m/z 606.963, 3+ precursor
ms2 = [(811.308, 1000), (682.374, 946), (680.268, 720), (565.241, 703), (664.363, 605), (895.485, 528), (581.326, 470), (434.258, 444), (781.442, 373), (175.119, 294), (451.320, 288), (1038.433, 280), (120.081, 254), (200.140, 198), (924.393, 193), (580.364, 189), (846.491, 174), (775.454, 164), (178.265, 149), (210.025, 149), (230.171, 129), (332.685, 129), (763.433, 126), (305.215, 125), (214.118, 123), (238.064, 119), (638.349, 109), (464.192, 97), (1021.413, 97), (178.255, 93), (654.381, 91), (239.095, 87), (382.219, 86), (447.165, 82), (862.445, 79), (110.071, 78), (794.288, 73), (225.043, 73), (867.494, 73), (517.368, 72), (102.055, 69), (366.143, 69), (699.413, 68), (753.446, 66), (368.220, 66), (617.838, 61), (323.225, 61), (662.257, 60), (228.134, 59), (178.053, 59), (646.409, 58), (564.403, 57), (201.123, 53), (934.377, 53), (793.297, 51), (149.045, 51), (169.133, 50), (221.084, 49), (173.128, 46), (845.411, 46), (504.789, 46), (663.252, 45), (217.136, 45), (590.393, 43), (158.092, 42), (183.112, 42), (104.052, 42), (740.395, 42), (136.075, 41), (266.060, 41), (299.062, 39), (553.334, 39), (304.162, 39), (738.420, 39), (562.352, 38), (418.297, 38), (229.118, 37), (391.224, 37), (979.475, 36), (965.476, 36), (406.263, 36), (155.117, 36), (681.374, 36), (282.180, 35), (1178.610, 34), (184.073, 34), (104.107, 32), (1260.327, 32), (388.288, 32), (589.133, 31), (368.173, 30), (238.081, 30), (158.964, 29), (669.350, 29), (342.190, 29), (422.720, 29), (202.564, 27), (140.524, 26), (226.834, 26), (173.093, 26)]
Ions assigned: 102.055 immonium E, 104.052 immonium M, 120.081 immonium F, 158.092 y1-NH3, 173.128 internal TV-CO, 175.119 y1, 183.112 internal TV-H2O, 200.140 internal NI-CO, 201.123 internal TV, 214.118 internal VN, 228.134 internal NI, 304.162 y2, 305.215 whole tag, 406.263 a1, 434.258 b1, 447.165 y3-NH3, 464.192 y3, 553.334 a2, 565.241 y4, 581.326 b2, 654.381 a3, 662.257 y5-H2O, 664.363 b3-H2O, 680.268 y5, 682.374 b3, 753.446 a4, 763.433 b4-H2O, 781.442 b4, 793.297 y6-H2O, 794.288 y6-NH3, 811.308 y6, 867.494 a5, 895.485 b5, 924.393 y7, 1021.413 y8-NH3, 1038.433 y8
Peptide: (+304.21)-EFTVNIMDTC(+57.02)ER
Posterior probability: 0.99
Modified residues: a TMTpro tag on the N-terminus and carbamidomethylation on C10; Calculated monoisotopic mass: 1817.8613 Da; Explained intensity: 68%; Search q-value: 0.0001; Source protein: DnaJ homolog subfamily A member 3, mitochondrial (Dnaja3, Q99M87); Observed mass: 1817.867 Da; Order not shown by the fragments: none

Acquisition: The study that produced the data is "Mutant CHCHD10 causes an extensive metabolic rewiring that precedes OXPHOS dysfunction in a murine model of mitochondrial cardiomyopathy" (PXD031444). Sampled organism(s): Mus musculus. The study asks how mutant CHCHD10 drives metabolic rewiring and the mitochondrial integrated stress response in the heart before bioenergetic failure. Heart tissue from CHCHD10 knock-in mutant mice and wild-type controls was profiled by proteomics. Experimental condition: material: heart. Enzyme: trypsin. The instrument was Orbitrap Fusion Lumos, and the fragmentation method was HCD.